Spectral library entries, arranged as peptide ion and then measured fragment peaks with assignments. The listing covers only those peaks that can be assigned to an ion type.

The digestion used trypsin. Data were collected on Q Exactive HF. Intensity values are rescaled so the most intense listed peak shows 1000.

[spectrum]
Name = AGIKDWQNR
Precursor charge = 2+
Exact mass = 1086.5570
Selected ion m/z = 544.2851
718.3245 : 1000 <y5>
175.1184 : 764 <y1>
603.2984 : 643 <y4>
846.4203 : 501 <y6>
423.7132 : 448 <y6 2+>
129.0656 : 182 <b2>
101.0710 : 162 <a2>
158.0916 : 157 <y1-NH3>
959.5013 : 154 <y7>
508.7658 : 137 <y8 2+>
415.2014 : 110 <y6-NH3 2+>
417.2219 : 101 <y3>
485.2702 : 94 <b5>
480.2555 : 90 <y7 2+>
How sure: 0.99

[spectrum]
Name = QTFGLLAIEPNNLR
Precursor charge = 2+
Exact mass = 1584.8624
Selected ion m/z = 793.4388
926.5020 : 1000 <y8>
613.3394 : 827 <y5>
1039.5863 : 691 <y9>
855.4652 : 564 <y7>
417.1752 : 511 <b4-NH3>
742.3820 : 415 <y6>
120.0802 : 294 <imm. F>
784.9370 : 291 <precursor-H2O 2+ iso1>
1209.6929 : 284 <y11>
1356.7593 : 268 <y12>
212.1017 : 212 <b2-H2O>
530.2609 : 208 <b5-NH3>
175.1181 : 184 <y1>
360.1529 : 172 <b3-NH3>
230.1135 : 168 <b2>
784.4318 : 159 <precursor-H2O 2+>
596.3098 : 147 <y5-NH3>
416.1898 : 141 <b4-H2O>
529.2735 : 132 <b5-H2O>
101.0708 : 107 <a1>
202.1177 : 100 <a2>
318.1805 : 88 <int(FGL)>
213.0857 : 85 <b2-NH3>
359.1686 : 84 <b3-H2O>
434.2022 : 80 <b4>
713.4012 : 76 <b7-H2O>
227.1732 : 75 <int(LL)>
288.2001 : 71 <y2>
643.3375 : 68 <b6-NH3>
306.1435 : 67 <int(TFG)>
419.2263 : 57 <y7-H2O 2+>
724.3770 : 57 <y6-H2O>
How sure: 0.99

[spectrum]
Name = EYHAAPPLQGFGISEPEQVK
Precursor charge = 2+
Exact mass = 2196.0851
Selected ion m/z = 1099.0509
1625.8463 : 1000 <y15>
501.2068 : 901 <b4>
572.2439 : 895 <b5>
430.1702 : 857 <b3>
600.3318 : 446 <y5>
813.4286 : 435 <y15 2+>
412.1593 : 385 <b3-H2O>
110.0709 : 355 <imm. H>
483.1962 : 292 <b4-H2O>
554.2336 : 219 <b5-H2O>
544.2495 : 212 <a5>
1190.5983 : 204 <y11>
209.1021 : 202 <int(HA)>
1696.9169 : 159 <y16>
816.4038 : 147 <y7>
355.1609 : 146 <int(PEQ)>
1528.8210 : 145 <y14>
280.1398 : 140 <int(HAA)>
473.2120 : 134 <a4>
986.5003 : 119 <y9>
436.2526 : 100 <int(PPLQ)>
1607.8076 : 77 <y15-H2O>
147.1122 : 76 <y1>
454.2261 : 72 <int(PEQV)>
1090.0215 : 70 <precursor-H2O 2+>
129.1016 : 69 <y1-H2O>
356.2273 : 67 <y3-H2O>
372.1641 : 66 <int(YHA)>
1381.6769 : 61 <b13>
929.4830 : 57 <y8>
1767.8978 : 54 <y17>
952.9893 : 52 <y18 2+>
136.0751 : 52 <imm. Y>
1008.5056 : 51 <b9 iso1>
1007.4949 : 47 <b9>
1211.5603 : 46 <b11>
1133.5704 : 45 <y10>
443.2008 : 45 <int(YHAA)>
How sure: 0.99